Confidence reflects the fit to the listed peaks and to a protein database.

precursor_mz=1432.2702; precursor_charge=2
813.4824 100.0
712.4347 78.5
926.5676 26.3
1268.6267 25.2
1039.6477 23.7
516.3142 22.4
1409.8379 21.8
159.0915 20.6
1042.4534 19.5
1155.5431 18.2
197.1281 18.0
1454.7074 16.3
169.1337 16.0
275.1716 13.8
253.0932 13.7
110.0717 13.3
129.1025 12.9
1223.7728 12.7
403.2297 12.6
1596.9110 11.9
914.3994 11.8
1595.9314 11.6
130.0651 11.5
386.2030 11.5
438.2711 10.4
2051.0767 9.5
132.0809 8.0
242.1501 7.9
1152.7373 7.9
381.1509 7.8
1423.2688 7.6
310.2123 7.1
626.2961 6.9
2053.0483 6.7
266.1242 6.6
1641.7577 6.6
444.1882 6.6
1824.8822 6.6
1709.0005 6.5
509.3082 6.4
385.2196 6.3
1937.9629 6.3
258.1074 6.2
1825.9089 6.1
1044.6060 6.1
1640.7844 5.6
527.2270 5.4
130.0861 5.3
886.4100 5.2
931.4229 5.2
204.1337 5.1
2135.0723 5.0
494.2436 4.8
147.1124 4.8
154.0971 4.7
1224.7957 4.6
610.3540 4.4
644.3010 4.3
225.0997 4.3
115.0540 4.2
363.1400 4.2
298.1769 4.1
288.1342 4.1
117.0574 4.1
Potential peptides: {"SSTWTVDHQLLWGEALLITPVLQAGK": 0.99}
Calculated monoisotopic mass: 2862.5280 Da | Explained intensity: 85% | Cleavages seen: 16 of 25 | From protein: Lysosomal alpha-glucosidase (GAA, P10253) | Residues: 735-760 | Species: Homo sapiens | Neutral mass: 2862.526 Da
Matched peaks: y1+ +K = 147.11 | y2+ +G = 204.13 | y3+ +A = 275.17 | y4+ +Q = 403.23 | y5+ +L = 516.31 | y7+ +PV = 712.43 | y8+ +T = 813.48 | y9+ +I = 926.57 | y10+ +L = 1039.65 | y11+ +L = 1152.74 | y12+ +A = 1223.77 | y14+ +GE = 1409.84 | y16+ +LW = 1709.00 | b8+ = 914.40 | b9+ +Q = 1042.45 | b10+ +L = 1155.54 | b11+ +L = 1268.63 | b12+ +W = 1454.71 | b14+ +GE = 1640.78 | b16+ +AL = 1824.88 | b17+ +L = 1937.96 | b18+ +I = 2051.08 | y1-H2O+ = 129.10 | y1-NH3+ = 130.09 | y4-H2O+ = 385.22 | y4-NH3+ = 386.20 | b3-H2O+ = 258.11 | b4-H2O+ = 444.19 | b6-H2O+ = 644.30 | b19-NH3+ = 2135.07 | a8+ = 886.41 | parent-H2O++ = 1423.27 | internal PV-CO = 169.13 | internal PV = 197.13 | internal DH-CO = 225.10 | internal QL = 242.15 | internal DH = 253.09 | internal HQ = 266.12 | internal TW = 288.13 | internal TPV = 298.18 | internal PVL = 310.21 | internal DHQ = 381.15 | internal PVLQ = 438.27 | internal PVLQA = 509.31 | H immonium = 110.07 | W immonium = 159.09

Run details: Source species: Homo sapiens. Fragmentation | HCD.